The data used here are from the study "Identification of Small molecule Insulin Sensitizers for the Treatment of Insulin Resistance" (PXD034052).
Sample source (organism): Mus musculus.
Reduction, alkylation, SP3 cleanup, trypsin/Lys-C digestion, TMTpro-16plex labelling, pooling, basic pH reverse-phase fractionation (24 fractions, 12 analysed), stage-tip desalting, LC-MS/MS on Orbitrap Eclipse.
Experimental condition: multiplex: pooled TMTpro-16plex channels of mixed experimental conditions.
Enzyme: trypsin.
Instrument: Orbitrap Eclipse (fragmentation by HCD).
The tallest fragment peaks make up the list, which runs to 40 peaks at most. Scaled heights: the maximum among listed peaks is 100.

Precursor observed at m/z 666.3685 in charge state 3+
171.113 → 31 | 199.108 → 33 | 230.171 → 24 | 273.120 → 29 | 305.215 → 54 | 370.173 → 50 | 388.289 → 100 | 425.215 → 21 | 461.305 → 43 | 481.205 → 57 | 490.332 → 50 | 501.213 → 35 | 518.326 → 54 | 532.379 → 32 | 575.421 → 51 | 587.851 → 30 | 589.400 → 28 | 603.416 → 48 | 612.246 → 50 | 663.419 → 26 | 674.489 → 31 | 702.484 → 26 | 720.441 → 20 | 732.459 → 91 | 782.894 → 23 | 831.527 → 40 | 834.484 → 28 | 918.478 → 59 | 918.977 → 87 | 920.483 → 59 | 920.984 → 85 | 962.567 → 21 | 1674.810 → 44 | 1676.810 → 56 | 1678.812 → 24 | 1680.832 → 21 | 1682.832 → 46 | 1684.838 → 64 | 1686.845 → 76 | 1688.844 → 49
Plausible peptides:
- [+304.2071]-LEQYTNAIEGTK[+304.2071] with a sodium ion in place of a proton (+21.982 Da) (unlocalised), 40%
Neutral mass: 1996.084 Da
Ions assigned: cleaved tag = 305.215